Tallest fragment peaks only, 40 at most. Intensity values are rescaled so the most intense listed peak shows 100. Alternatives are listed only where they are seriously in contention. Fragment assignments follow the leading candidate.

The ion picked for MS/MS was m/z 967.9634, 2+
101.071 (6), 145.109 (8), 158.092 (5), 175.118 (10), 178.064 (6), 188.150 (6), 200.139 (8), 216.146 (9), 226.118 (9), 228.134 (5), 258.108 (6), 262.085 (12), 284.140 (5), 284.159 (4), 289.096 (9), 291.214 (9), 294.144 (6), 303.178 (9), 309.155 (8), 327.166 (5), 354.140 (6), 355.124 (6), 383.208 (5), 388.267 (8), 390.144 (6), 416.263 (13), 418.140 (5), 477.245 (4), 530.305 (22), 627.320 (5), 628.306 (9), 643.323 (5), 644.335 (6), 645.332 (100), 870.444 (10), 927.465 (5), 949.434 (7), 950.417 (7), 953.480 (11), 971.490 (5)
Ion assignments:
mz,ion
645.332,b(5)
530.305,b(4)
416.263,b(3)
262.085,internal TC[+57.0215]
953.480,b(8)-H2O
870.444,b(7)
303.178,b(2)
216.146,b(1)
226.118,internal PQ
628.306,b(5)-NH3
289.096,internal C[+57.0215]Q
200.139,internal LN-CO
388.267,a(3)
145.109,whole tag
309.155,internal PQT-H2O
390.144,internal TC[+57.0215]Q
258.108,internal QE
101.071,immonium Q
188.150,a(1)
971.490,b(8)
228.134,internal LN
627.320,b(5)-H2O
418.140,internal C[+57.0215]QE
327.166,internal PQT
Possible peptides:
  [+144.1021]-ASLNDPQTVTC[+57.0215]QENLT	fairly high
PTMs: an iTRAQ 4-plex tag on the N-terminus and carbamidomethylation on C11 | Elemental formula: C76[13C]3H131N22[15N]O31S | Precursor mass error: -2.6 ppm | Intensity explained: 75% | Bonds covered: 7 of 15 | Taxon: Mus musculus | Termini: one end was not made by the enzyme | Order not fixed by the main ion series: P6-Q7, V9-T16

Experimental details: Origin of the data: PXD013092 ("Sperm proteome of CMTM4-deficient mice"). Origin (species): Mus musculus. Experimental condition: material: sperm; itraq mix: Cmtm4 knockout and wild type. For digestion, trypsin was used. Run on Q Exactive.